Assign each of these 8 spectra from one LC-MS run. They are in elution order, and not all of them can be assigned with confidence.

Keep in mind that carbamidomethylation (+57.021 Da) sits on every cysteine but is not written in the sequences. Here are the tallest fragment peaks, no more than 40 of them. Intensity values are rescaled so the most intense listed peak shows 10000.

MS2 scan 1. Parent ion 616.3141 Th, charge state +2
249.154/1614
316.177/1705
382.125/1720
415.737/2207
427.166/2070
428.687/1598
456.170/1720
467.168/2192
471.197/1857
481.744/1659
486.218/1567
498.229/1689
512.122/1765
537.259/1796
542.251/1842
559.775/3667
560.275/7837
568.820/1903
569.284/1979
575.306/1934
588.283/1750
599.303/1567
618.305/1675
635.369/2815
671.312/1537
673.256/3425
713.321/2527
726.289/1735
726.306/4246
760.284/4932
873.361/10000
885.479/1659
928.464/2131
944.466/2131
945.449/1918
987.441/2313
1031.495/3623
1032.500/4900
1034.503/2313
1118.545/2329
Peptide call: ISSDGHEFIVK
Certainty: 0.99
Residues whose order the peaks leave open: D4-H6, I9-K11
Assignments:
  635.369 y5
  944.466 y8
  1031.495 y9
  1118.545 y10
  559.775 y10^2
  726.306 b7
  873.361 b8

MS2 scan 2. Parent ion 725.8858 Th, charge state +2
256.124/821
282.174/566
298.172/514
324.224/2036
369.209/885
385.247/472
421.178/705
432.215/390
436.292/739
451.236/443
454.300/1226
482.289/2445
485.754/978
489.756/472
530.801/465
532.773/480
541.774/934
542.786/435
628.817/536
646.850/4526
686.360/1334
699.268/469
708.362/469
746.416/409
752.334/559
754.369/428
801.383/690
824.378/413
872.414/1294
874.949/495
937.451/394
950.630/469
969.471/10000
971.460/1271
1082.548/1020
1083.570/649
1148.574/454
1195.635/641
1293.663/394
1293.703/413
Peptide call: ASPLLPAN[Deamidated]HVTMAK
Certainty: 0.98
Residues whose order the peaks leave open: A1-S2, H9-K14
Assignments:
  686.360 y6
  801.383 y7
  872.414 y8
  969.471 y9
  1082.548 y10
  541.774 y10^2
  1195.635 y11
  646.850 y12^2
  256.124 b3
  369.209 b4
  482.289 b5
  432.215 y4-H2O
  532.773 y10-H2O^2
  542.786 b11-H2O^2
  454.300 a5
  298.172 internal SPL
  324.224 internal PLL
  421.178 internal PAN[Deamidated]H

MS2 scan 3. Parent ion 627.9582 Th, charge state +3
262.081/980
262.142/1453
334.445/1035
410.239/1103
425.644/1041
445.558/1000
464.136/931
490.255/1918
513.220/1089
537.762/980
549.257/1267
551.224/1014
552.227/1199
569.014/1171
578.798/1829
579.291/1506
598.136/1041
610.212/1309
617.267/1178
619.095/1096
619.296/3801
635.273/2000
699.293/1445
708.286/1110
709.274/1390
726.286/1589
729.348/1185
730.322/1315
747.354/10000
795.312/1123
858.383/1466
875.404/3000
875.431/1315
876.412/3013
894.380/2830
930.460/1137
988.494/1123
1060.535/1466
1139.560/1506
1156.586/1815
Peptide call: TCFSMVPALQQELDSR
Certainty: 0.90
Residues whose order the peaks leave open: T1-C2, F3-V6, P7-A8, L13-R16
Assignments:
  490.255 y4
  619.296 y5
  747.354 y6
  875.404 y7
  988.494 y8
  1156.586 y10
  578.798 y10^2
  262.081 b2
  726.286 b6
  894.380 b8
  729.348 y6-H2O
  730.322 y6-NH3
  858.383 y7-NH3
  1139.560 y10-NH3
  708.286 b6-H2O
  876.412 y7 M+1

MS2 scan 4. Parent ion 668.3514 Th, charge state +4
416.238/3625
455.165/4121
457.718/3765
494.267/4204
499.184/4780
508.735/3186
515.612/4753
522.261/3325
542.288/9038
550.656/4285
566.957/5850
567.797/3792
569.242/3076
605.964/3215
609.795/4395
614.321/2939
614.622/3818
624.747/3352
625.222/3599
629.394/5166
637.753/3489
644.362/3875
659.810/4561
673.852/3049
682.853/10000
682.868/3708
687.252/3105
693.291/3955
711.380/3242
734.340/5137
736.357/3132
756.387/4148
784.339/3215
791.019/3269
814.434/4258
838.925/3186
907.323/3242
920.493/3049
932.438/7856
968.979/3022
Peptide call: DGLVHPDPTILFHTCHSIGQIIAK selected as M+1
Certainty: 0.90
Residues whose order the peaks leave open: D1-H5, P6-D7, P8-T9, T14-I18, G19-K24
Assignments:
  629.394 y6
  614.321 y11^2
  682.853 y12^2
  756.387 y13^2
  542.288 y14^3
  522.261 b5
  734.340 b7
  932.438 b9
  673.852 y12-H2O^2
  457.718 b9-H2O^2
  494.267 a5

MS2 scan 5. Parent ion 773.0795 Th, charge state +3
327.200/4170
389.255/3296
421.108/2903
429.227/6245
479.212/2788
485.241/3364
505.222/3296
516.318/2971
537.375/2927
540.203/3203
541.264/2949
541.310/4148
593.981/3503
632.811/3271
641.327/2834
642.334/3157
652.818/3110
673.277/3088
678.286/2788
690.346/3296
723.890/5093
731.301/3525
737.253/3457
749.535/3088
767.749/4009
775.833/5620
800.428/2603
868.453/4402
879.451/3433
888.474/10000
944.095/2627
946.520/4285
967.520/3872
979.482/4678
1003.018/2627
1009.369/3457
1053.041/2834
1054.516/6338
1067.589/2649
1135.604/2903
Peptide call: LVTDLPNVQQEIVNIHN[Deamidated]TLR
Certainty: 0.80
Assignments:
  641.327 y5
  868.453 y7
  967.520 y8
  888.474 y15^2
  1053.041 y18^2
  429.227 b4
  879.451 y15-H2O^2
  327.200 internal IVN

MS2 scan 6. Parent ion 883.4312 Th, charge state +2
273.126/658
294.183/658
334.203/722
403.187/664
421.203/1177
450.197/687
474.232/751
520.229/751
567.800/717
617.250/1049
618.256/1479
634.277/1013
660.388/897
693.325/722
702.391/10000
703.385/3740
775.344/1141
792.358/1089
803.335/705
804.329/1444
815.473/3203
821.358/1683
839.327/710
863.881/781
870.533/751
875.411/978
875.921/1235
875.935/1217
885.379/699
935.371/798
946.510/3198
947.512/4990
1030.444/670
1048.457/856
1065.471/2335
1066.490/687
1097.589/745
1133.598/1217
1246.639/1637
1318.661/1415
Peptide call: YGDLANWMIPGK[Carbamyl]MVK
Certainty: 0.35
Assignments:
  702.391 y6
  815.473 y7
  946.510 y8
  1246.639 y10
  520.229 b5
  634.277 b6
  617.250 b6-NH3
  803.335 b7-NH3

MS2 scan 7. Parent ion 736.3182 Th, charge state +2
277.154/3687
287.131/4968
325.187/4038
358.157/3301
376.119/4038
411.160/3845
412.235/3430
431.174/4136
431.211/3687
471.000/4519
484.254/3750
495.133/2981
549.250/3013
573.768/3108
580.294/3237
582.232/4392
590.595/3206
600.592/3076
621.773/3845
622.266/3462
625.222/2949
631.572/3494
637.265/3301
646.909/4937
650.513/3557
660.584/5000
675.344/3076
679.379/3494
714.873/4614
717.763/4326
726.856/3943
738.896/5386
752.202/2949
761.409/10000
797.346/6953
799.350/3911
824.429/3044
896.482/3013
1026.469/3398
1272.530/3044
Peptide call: SIMDEVQDFMEK
Certainty: 0.60
Assignments:
  797.346 y6

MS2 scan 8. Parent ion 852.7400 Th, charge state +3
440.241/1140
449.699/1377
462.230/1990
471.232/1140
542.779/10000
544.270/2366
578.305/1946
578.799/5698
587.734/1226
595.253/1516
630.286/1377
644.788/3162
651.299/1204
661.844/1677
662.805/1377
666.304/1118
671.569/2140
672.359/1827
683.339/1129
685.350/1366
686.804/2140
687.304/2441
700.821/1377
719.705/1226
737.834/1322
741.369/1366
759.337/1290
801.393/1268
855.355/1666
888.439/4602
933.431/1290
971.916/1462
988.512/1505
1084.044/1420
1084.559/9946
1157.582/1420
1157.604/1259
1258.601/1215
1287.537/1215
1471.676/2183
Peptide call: VDFALSCHEDLLAPVSEPIEWK selected as M+1
Certainty: 0.90
Residues whose order the peaks leave open: V1-D10, P14-V15, S16-E17, P18-I19, E20-K22
Assignments:
  462.230 y3
  672.359 y5
  888.439 y7
  1084.559 y9
  542.779 y9^2
  578.305 y10^2
  587.734 b10^2
  1287.537 b11
  700.821 b12^2
  1471.676 b13
  933.431 b17-H2O^2

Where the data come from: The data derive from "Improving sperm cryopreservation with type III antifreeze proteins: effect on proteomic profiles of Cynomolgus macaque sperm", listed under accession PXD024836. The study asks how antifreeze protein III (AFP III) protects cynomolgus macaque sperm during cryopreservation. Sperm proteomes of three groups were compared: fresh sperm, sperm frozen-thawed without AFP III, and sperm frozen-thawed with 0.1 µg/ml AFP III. Recorded for this sample: organism: Macaca fascicularis; material: sperm. The digest was prepared with trypsin. The spectra were recorded on timsTOF Pro.